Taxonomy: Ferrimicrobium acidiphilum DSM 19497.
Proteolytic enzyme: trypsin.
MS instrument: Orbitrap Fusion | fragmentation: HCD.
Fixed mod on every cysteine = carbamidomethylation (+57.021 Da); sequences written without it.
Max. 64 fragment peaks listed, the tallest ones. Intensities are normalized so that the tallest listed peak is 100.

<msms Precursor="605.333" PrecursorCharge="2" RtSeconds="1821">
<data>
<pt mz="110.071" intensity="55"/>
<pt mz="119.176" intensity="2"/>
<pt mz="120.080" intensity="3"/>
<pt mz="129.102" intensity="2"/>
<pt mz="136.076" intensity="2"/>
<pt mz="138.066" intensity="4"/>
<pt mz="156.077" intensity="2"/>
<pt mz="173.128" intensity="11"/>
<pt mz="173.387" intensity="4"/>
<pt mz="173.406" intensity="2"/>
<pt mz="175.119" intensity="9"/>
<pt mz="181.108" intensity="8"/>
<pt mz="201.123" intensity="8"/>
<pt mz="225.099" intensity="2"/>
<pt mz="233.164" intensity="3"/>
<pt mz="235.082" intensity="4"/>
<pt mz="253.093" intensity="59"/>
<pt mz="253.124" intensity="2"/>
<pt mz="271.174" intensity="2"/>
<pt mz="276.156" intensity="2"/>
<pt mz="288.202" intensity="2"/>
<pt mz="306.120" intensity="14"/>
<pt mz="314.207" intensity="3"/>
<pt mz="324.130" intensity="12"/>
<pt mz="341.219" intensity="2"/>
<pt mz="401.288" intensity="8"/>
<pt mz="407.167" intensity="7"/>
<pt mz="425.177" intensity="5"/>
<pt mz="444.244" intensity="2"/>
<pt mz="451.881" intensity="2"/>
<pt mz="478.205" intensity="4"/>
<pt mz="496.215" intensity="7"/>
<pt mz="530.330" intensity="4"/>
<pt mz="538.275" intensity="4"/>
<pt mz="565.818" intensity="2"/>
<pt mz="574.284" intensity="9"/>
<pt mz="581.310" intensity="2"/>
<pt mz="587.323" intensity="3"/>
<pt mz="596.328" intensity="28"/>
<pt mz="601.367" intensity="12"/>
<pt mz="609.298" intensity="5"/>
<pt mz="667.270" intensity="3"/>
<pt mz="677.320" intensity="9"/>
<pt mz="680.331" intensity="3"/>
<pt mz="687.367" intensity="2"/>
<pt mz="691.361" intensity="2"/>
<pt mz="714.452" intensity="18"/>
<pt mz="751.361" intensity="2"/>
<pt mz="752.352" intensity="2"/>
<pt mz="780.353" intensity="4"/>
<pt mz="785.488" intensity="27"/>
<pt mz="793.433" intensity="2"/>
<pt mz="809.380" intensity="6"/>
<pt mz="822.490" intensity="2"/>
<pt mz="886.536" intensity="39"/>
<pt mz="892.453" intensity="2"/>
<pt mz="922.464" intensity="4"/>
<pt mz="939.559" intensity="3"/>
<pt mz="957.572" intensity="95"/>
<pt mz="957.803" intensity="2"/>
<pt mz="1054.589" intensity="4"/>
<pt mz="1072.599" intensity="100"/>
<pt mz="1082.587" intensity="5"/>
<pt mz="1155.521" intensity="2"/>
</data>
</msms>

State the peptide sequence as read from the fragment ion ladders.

The 2+ precursor at m/z 605.333 corresponds to a neutral mass of 1208.651 Da.

y series | from C-terminus | start H2O + H+ (19.018):
y1 175.119: +156.101 = R
y2 288.202: +113.083 = L/I
y3 401.288: +113.086 = L/I
y4 530.330: +129.042 = E
y5 601.367: +71.037 = A
y6 714.452: +113.085 = L/I
y7 785.488: +71.036 = A
y8 886.536: +101.048 = T
y9 957.572: +71.036 = A
y10 1072.599: +115.027 = D
Last y -> MH+ (whole peptide): 137.06 = H

b series | from N-terminus | start H+ (1.007):
b2 253.093: +252.086 = a gap consistent with D + H
b3 324.130: +71.037 = A
b4 425.177: +101.047 = T
b5 496.215: +71.038 = A
b6 609.298: +113.083 = L/I
b7 680.331: +71.033 = A
b8 809.380: +129.049 = E
b9 922.464: +113.084 = L/I
Subtract the last b ion from the whole peptide (MH+, less water): 269.18 = a gap consistent with L/I + R

The peptide assignment is HDATALAELIR, for which the calculated mass is 1208.651 Da. Note that the steps do not separate L from I.

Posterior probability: 0.99
Ion assignments: y1 at 175.119, y2 at 288.202, y3 at 401.288, y4 at 530.330, y5 at 601.367, y6 at 714.452, y7 at 785.488, y8 at 886.536, y9 at 957.572, y10 at 1072.599, b2 at 253.093, b3 at 324.130, b4 at 425.177, b5 at 496.215, b6 at 609.298, b7 at 680.331, b8 at 809.380, b9 at 922.464, y2-NH3 at 271.174, y9-H2O at 939.559, y10-H2O at 1054.589, b2-H2O at 235.082, b3-H2O at 306.120, b4-H2O at 407.167, b5-H2O at 478.205, a2 at 225.099, precursor-H2O++ at 596.328, imm. H at 110.071